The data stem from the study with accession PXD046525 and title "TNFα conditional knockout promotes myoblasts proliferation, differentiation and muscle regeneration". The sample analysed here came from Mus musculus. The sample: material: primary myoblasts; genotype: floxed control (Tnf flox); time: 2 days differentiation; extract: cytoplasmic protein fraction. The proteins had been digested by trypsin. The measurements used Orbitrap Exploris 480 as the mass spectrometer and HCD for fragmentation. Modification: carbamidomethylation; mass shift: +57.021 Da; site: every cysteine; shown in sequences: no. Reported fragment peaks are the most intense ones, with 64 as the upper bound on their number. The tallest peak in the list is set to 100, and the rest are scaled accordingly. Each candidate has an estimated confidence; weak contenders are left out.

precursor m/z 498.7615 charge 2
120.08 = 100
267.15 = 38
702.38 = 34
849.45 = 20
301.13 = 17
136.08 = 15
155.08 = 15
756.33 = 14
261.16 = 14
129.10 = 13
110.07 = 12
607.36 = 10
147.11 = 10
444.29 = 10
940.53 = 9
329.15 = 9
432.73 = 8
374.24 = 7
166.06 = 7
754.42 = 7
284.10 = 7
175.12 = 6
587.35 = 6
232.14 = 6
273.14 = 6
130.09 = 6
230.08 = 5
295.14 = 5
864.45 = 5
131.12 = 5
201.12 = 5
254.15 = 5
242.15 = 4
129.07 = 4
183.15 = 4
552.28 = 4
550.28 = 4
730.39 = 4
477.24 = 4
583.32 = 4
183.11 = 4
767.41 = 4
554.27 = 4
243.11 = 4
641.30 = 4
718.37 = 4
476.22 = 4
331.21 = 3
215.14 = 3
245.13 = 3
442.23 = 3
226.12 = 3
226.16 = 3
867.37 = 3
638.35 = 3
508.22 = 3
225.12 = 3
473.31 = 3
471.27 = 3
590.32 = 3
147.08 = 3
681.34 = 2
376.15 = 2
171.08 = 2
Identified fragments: {"immonium F": 120.08, "y(1)-H2O+": 129.10, "y(1)-NH3+": 130.09, "y(1)+": 147.11, "int(DN)": 230.08, "y(2)+": 261.16, "a(2)+": 267.15, "b(2)+": 295.14, "int(DNV)": 329.15, "y(3)+": 374.24, "int(DNVI)": 442.23, "y(4)+": 473.31, "y(5)+": 587.35, "y(6)+": 702.38, "y(7)+": 849.45}
Sequence: FFDNVINK
Conf.: almost certain
Chemical formula: C47H69N11O13 | Calculated monoisotopic mass: 995.5076 Da | Mass error: +0.8 ppm | Cleavages seen: 7 of 7 | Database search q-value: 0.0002 | From protein: TBC1 domain family member 8B (Tbc1d8b, A3KGB4) | Taxon: Mus musculus
Likely co-fragmented peptide: YHPGVPIFHDALK [z=3] - b(2)+ 301.13, b(5)+ 554.27, y(5)+ 583.32, y(6)+ 730.39, y(8)+ 940.53